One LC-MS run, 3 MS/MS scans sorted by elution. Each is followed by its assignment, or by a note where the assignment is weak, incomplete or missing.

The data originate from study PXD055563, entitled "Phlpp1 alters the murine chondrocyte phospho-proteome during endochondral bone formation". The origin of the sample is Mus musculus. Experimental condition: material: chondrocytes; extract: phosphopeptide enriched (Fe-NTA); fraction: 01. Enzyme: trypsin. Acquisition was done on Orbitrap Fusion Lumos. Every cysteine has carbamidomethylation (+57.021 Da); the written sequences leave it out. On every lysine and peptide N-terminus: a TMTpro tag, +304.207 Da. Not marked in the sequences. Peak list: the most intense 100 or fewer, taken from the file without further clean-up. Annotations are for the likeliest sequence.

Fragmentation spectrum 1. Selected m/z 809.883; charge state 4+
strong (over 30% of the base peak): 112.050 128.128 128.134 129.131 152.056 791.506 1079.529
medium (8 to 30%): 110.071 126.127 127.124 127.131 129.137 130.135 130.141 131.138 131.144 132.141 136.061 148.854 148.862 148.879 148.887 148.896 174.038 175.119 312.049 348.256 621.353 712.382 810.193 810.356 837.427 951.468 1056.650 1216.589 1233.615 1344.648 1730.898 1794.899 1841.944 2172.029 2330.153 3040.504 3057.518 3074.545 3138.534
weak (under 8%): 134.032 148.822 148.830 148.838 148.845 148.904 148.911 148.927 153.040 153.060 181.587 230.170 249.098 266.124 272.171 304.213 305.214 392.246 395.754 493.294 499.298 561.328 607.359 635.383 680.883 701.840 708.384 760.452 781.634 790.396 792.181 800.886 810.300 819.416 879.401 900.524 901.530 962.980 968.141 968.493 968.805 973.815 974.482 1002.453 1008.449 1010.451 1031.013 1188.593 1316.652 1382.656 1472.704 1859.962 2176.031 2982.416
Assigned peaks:
* 175.119 = y1
* 304.213 = y2++
* 791.506 = y4
* 392.246 = b1
* 493.294 = b2
* 621.353 = b3
* 708.384 = b4
* 837.427 = b5
* 951.468 = b6
* 1079.529 = b7
* 1216.589 = b8
* 1344.648 = b9
* 1472.704 = b11
* 800.886 = b12++
* 701.840 = y9-H2O++
* 712.382 = y10-H3PO4++
* 1794.899 = y14-H3PO4
* 1002.453 = y15-NH3++
* 819.416 = b5-H2O
* 1188.593 = a8
* 1316.652 = a9
* 110.071 = imm. H
* 305.214 = whole tag
* 126.127 = tag reporter
* 127.124 = tag reporter
* 127.131 = tag reporter
* 128.128 = tag reporter
* 128.134 = tag reporter
* 129.131 = tag reporter
* 129.137 = tag reporter
* 130.135 = tag reporter
* 130.141 = tag reporter
* 131.138 = tag reporter
* 131.144 = tag reporter
* 132.141 = tag reporter
First choice: STQSENQHQGAQDTSDLM[Oxidation]S[Phospho]PSKR - 0.80; alternatively STQSENQHQGAQDTS[Phospho]DLM[Oxidation]SPSKR - 0.15; alternatively STQSENQHQGAQDT[Phospho]SDLM[Oxidation]SPSKR - 0.05
The fragments leave the site open.

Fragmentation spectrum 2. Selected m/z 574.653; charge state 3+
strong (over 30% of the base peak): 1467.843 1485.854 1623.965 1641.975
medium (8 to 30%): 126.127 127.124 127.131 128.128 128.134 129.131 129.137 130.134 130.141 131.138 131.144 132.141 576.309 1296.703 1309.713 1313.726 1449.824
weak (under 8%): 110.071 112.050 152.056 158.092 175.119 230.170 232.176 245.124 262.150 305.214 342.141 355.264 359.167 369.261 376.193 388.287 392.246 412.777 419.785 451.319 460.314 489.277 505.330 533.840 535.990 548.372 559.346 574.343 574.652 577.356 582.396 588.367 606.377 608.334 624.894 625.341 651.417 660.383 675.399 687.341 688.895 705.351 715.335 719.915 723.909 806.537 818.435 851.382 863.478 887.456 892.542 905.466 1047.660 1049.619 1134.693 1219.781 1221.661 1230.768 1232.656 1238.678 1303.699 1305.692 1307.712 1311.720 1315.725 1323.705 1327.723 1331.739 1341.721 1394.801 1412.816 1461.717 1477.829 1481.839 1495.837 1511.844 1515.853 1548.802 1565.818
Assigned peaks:
* 175.119 = y1
* 262.150 = y2
* 376.193 = y3
* 489.277 = y4
* 576.309 = y5
* 705.351 = y6
* 818.435 = y7
* 369.261 = b1++
* 158.092 = y1-NH3
* 245.124 = y2-NH3
* 359.167 = y3-NH3
* 687.341 = y6-H2O
* 887.456 = y8-H3PO4
* 806.537 = b2-H3PO4
* 460.314 = b3-H3PO4++
* 608.334 = b5-H2O++
* 624.894 = b6-H3PO4++
* 574.652 = precursor+++
* 305.214 = whole tag
* 126.127 = tag reporter
* 127.124 = tag reporter
* 127.131 = tag reporter
* 128.128 = tag reporter
* 128.134 = tag reporter
* 129.131 = tag reporter
* 129.137 = tag reporter
* 130.134 = tag reporter
* 130.141 = tag reporter
* 131.138 = tag reporter
* 131.144 = tag reporter
* 132.141 = tag reporter
First choice: KS[Phospho]LESINSR - 0.90
PTMs: phosphorylation on S2

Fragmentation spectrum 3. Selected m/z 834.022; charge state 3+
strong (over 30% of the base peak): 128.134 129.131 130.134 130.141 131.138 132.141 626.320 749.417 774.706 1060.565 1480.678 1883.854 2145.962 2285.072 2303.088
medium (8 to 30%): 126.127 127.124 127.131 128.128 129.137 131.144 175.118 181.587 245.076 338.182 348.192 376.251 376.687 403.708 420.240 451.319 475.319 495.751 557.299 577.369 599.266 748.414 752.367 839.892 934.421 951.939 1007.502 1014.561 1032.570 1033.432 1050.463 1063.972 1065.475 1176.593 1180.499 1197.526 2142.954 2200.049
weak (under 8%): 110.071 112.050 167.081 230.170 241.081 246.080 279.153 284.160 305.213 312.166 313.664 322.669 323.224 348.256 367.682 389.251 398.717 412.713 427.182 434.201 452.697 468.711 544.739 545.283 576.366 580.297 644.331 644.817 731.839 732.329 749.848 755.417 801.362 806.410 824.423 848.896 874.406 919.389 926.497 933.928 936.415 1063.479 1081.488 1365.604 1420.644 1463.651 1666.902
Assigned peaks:
* 175.118 = y1
* 338.182 = y2
* 312.166 = y4++
* 752.367 = y5
* 376.687 = y5++
* 434.201 = y6++
* 420.240 = b1
* 557.299 = b2
* 279.153 = b2++
* 367.682 = y5-H2O++
* 936.415 = y7-H3PO4
* 468.711 = y7-H3PO4++
* 1050.463 = y8-H3PO4
* 1197.526 = y9-H3PO4
* 599.266 = y9-H3PO4++
* 1480.678 = y12-H3PO4
* 839.892 = y14-H3PO4++
* 626.320 = b3-H3PO4
* 313.664 = b3-H3PO4++
* 824.423 = b5-H3PO4
* 412.713 = b5-H3PO4++
* 452.697 = b5-H2O++
* 544.739 = b7-H2O++
* 801.362 = precursor-H3PO4+++
* 284.160 = int. PSV
* 110.071 = imm. H
* 305.213 = whole tag
* 126.127 = tag reporter
* 127.124 = tag reporter
* 127.131 = tag reporter
* 128.128 = tag reporter
* 128.134 = tag reporter
* 129.131 = tag reporter
* 129.137 = tag reporter
* 130.134 = tag reporter
* 130.141 = tag reporter
* 131.138 = tag reporter
* 131.144 = tag reporter
* 132.141 = tag reporter
First choice: DHS[Phospho]PTPSVFNS[Phospho]DEERYR - 0.70; alternatively DHSPT[Phospho]PSVFNS[Phospho]DEERYR - 0.25
The fragments leave the site open.